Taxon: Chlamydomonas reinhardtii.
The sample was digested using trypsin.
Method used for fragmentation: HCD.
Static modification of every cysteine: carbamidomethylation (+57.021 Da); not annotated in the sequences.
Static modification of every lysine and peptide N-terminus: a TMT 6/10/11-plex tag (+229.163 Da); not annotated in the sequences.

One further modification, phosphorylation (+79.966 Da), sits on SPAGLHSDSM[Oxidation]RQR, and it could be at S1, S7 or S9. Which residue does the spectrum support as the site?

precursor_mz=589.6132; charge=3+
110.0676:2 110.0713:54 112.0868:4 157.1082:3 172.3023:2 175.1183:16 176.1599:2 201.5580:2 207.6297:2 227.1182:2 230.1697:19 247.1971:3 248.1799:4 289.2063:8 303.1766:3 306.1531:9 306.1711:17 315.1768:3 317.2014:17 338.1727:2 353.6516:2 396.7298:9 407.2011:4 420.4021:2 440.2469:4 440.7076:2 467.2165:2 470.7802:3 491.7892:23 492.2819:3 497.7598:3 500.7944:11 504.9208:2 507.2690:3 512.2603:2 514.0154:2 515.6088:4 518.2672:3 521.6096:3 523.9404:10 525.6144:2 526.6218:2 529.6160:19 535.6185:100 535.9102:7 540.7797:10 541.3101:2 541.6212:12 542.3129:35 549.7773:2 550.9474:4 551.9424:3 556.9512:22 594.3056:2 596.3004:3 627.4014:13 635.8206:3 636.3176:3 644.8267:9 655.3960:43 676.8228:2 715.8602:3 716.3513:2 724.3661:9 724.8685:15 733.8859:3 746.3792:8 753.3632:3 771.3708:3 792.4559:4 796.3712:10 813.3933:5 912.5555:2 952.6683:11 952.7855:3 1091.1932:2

ion(s): b7 2+ at 440.2469 and b8 2+ at 497.7598 | fits: S9 | does not fit: S7. When tested against b1 at 317.2014, b4 at 542.3129 and b5 at 655.3960, the placement at S9 holds and the placement at S1 does not. S9 carries the modification: SPAGLHSDS[Phospho]M[Oxidation]RQR.

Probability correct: 98%
Identified fragments: imm. H (110.0713), imm. R-NH3 (112.0868), y1-H2O (157.1082), y1 (175.1183), tag ion (230.1697), a1 (289.2063), y2 (303.1766), b1 (317.2014), y5-H3PO4 2+ (338.1727), b6 2+ (396.7298), b7 2+ (440.2469), b8 2+ (497.7598), b4 (542.3129), precursor-H3PO4 3+ (556.9512), a5 (627.4014), b5 (655.3960), y12-H3PO4 2+ (676.8228), b6 (792.4559)